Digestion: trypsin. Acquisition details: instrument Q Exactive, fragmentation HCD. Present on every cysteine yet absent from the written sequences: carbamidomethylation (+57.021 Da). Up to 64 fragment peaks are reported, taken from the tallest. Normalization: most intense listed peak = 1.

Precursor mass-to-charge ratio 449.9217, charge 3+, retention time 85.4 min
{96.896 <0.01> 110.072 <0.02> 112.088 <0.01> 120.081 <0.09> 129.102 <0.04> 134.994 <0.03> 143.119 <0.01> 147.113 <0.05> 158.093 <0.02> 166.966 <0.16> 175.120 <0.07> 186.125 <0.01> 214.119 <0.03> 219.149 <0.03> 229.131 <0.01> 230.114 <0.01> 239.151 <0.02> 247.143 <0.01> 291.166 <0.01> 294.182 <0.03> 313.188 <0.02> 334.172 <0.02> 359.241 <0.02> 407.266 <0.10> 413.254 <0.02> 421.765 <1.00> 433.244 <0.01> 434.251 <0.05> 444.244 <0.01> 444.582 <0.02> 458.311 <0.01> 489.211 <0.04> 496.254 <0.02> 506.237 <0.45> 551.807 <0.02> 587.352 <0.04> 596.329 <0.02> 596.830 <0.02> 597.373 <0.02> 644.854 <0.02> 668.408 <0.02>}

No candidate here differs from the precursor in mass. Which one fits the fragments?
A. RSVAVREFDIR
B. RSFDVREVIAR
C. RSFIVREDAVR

Answer: B
Totals of matched b and y ions: 2 for A, 9 for B and 2 for C.

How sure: 99%
Interpreted peaks: 112.088 = immonium R-NH3, 120.081 = immonium F, 158.093 = y1-NH3, 175.120 = y1, 229.131 = y2-NH3, 294.182 = y5^2, 359.241 = y3, 413.254 = y7-NH3^2, 421.765 = y7^2, 444.244 = precursor-NH3^3, 458.311 = y4, 489.211 = b4-NH3, 506.237 = b4, 551.807 = b9^2, 587.352 = y5, 596.329 = y10^2, 596.830 = y10^2 13C